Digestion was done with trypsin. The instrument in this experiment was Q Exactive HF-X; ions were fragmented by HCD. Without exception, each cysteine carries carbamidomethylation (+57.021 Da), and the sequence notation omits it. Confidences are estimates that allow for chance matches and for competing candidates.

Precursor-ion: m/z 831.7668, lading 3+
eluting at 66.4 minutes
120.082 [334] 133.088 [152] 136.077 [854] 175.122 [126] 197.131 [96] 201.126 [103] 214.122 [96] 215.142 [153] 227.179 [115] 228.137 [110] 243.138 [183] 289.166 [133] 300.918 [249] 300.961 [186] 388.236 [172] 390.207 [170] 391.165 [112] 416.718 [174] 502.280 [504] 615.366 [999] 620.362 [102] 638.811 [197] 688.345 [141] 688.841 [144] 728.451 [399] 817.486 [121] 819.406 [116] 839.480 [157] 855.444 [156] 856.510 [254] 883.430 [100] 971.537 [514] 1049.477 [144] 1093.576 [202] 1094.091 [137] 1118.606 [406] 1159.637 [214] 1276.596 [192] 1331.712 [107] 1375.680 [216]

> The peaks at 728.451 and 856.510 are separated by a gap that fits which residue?
The step is 128.059; glutamine (Q) has residue mass 128.059 and matches it.

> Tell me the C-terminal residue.
The residue is arginine (R).

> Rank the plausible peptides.
1) SGYGYEVGHVLNVFDQILNVNR (0.99)

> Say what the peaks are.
[(120.082, "immonium F"), (136.077, "immonium Y"), (175.122, "y1"), (214.122, "NV internal"), (227.179, "IL internal"), (228.137, "LN internal"), (289.166, "y2"), (388.236, "y3"), (391.165, "FDQ internal"), (502.280, "y4"), (615.366, "y5"), (638.811, "b12++"), (688.345, "b13++"), (688.841, "b13++ isotope"), (728.451, "y6"), (839.480, "y7-NH3"), (856.510, "y7"), (883.430, "b16++"), (971.537, "y8"), (1049.477, "b10"), (1093.576, "y19++"), (1118.606, "y9"), (1331.712, "y11"), (1375.680, "b13")]

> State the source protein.
Redox-sensing transcriptional repressor Rex (rex, A0AAW9K346, Carnobacterium maltaromaticum), residues 65 to 86.

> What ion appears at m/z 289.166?
It is y2 at m/z 289.166: the last 2 residues (NR), charge 1+.

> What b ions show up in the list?
b10, b12, b13 and b16.

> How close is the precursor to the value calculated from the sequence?
m/z (calc) = 831.7556; error = +13.5 ppm.